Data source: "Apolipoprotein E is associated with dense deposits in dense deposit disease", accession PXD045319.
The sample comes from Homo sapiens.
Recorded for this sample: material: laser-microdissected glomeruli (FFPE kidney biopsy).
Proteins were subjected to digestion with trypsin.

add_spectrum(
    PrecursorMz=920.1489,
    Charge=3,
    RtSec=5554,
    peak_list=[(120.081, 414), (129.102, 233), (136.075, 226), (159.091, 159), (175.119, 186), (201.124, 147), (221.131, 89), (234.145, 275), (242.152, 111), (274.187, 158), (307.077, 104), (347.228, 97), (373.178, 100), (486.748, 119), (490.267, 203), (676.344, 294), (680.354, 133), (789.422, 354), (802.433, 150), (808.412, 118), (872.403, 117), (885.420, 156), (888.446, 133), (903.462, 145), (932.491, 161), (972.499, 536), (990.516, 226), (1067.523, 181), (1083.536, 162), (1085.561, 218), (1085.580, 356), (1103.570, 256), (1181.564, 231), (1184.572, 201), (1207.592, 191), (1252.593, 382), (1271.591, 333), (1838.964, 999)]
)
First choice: (+26.02)-KYSVWVGGSILASLSTFQQM(+15.99)WISK
Certainty: very low
Not ruled out: none
Interpreted peaks: 1838.964 [y16-NH3], 972.499 [b9-H2O], 120.081 [immonium F], 1085.580 [b10-H2O], 789.422 [b6], 1271.591 [y10], 234.145 [y2], 1103.570 [b10], 129.102 [y1-H2O], 136.075 [immonium Y], 990.516 [b9], 1184.572 [y9], 1083.536 [y8], 159.091 [immonium W], 201.124 [internal SI], 903.462 [b8], 680.354 [y5], 486.748 [b9-H2O++], 808.412 [y6], 347.228 [y3]